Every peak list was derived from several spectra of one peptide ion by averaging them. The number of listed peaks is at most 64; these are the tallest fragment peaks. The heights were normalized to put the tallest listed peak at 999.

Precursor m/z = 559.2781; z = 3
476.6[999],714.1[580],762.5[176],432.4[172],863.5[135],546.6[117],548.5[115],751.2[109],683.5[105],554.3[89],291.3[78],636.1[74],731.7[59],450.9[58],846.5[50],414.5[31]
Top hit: (itraq4)-VC(cam)NMLTMQELHR 0.90
Theoretical neutral mass: 1674.8126 Da
Explained intensity: 25%
Bond coverage: 4 of 11
Protein's organism: Arabidopsis thaliana
Stretches of unproven order: V1-L5, M7-Q8, E9-H11
Peak labels: 554.3 = y4 | 762.5 = b5 | 863.5 = b6 | 432.4 = b6++ | 751.2 = b11++ | 846.5 = b6-NH3

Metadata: Sample source (organism): Arabidopsis thaliana. Fragmentation technique: CID. Expect fragment mass errors of up to 0.5 m/z.